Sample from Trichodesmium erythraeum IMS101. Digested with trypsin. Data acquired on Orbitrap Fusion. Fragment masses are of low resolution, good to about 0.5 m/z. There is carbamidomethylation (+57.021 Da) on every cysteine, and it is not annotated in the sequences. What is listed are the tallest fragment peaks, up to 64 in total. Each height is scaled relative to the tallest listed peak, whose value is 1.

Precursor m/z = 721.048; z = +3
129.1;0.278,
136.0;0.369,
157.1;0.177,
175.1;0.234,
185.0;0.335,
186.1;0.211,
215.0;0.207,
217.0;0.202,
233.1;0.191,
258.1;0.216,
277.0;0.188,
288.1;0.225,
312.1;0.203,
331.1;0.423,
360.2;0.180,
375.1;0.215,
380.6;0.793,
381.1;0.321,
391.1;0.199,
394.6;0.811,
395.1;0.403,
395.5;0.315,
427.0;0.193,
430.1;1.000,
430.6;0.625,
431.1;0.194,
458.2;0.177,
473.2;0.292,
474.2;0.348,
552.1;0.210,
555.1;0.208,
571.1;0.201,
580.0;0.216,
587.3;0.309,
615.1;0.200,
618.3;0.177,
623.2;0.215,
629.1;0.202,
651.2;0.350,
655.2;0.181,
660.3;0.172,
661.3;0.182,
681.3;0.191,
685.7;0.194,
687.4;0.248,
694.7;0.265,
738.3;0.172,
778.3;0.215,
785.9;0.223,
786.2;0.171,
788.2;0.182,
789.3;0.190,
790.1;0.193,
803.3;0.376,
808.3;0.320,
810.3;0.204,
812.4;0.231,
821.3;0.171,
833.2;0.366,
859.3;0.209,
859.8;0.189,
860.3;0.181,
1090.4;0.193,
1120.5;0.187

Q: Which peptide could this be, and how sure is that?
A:
1) FSRPYHAIVDDSISEILAK - 99%

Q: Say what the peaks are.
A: 430.1 -> b7^2+ | 394.6 -> b6^2+ | 331.1 -> y3 | 136.0 -> Y immonium | 651.2 -> b5 or b11^2+ | 129.1 -> y1-H2O | 687.4 -> y13^2+ | 785.9 -> b14-H2O^2+ | 217.0 -> b2-H2O | 391.1 -> b3 | 1090.4 -> y10 | 859.8 -> b15^2+ | 788.2 -> b6 | 660.3 -> y6

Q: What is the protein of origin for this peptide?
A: Glycosyl transferase, family 2 (Tery_3371, Q10Z51), residues 135 to 153.

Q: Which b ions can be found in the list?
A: b3, b6, b7 and b15.